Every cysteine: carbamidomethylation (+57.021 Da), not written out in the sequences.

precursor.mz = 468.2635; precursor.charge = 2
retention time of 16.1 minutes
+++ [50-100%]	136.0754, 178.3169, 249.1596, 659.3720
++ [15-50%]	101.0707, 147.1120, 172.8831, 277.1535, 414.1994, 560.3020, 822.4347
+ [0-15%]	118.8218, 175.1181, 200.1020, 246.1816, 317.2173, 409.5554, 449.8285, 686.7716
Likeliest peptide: LYVNEAVK
Chance of being right: 99%
Modified residues: none; Elemental formula: C43H70N10O13; Calculated monoisotopic mass: 934.5124 Da; Error: +0.1 ppm; Intensity explained: 71%; Bonds covered: 6 of 7; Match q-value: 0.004; Observed mass: 934.512 Da
Marked peaks:
Y immonium	136.0754
y1	147.1120
y2	246.1816
a2	249.1596
b2	277.1535
y3	317.2173
int VNEA	414.1994
y5	560.3020
y6	659.3720
y7	822.4347

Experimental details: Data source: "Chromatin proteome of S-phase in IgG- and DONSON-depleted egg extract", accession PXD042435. The biological source of the sample is Xenopus laevis. Peptides were generated by digestion with trypsin. Data were collected on Orbitrap Fusion Lumos.